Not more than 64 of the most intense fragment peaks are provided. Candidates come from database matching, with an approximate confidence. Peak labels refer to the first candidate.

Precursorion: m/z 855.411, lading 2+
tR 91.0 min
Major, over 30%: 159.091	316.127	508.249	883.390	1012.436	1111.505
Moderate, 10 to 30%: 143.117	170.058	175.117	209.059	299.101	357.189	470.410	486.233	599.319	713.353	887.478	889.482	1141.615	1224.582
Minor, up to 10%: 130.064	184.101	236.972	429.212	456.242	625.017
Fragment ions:
883.390	y7
508.249	y4
159.091	W immonium
316.127	int WE
1012.436	y8
1111.505	y9
486.233	b4
1224.582	y10
175.117	y1
143.117	a2
357.189	b3
599.319	b5
429.212	int WEL
Candidate peptides:
* AVWELVEPYDGFER	0.99
Formula: C80H112N18O24; Matched intensity: 78%; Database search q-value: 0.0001; Species: Nitrospira moscoviensis; Precursor neutral mass: 1708.807 Da; Order taken from the database: A1-W3, P8-D10, G11-E13

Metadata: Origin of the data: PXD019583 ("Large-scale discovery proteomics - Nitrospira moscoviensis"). In terms of species, the sample is from Nitrospira moscoviensis. The sample: run type: fraction series; strain: M-1; genome: NZ_CP011801.1; material: cells; medium: NOB mineral salts medium with nitrite; setting: membrane bioreactor, steady state; extract: soluble protein fraction, high pH reversed-phase fractionated; fraction: high pH fraction 4. Enzyme: trypsin. The instrument in this experiment was Q Exactive.